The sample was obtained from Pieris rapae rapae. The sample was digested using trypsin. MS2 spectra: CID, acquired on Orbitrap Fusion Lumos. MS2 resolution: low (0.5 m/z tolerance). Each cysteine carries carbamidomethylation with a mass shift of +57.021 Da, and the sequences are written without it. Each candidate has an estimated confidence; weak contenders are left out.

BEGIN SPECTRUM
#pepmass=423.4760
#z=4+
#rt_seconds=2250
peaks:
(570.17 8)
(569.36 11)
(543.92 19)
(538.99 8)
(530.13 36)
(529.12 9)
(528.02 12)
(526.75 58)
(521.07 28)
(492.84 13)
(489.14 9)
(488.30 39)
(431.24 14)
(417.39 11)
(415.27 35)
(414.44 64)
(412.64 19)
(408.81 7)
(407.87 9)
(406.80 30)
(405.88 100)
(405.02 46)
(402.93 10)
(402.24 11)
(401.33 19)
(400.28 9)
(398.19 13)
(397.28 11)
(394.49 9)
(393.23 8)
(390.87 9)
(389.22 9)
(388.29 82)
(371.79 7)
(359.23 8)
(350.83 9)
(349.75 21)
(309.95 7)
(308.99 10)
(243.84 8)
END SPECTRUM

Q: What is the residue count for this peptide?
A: The peptide is 14 residues long.

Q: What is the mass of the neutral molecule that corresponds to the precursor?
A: Applying (m/z − 1.00728) × 4 yields 1689.875 Da.

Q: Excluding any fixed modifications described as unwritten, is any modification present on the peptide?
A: None.

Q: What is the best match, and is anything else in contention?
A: LTRDETNYGLPQKR
Assignment confidence: 98%

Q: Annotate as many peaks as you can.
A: y(8)(2+) (488.30); y(9)(2+) (538.99); y(13)(3+) (526.75); b(4)(2+) (243.84); y(3) or y(7)(2+) (431.24)

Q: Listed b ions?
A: b4.

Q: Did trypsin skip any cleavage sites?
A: Cleavage did not occur after R3 and K13; the total is 2.

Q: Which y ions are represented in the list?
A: y8, y9 and y13.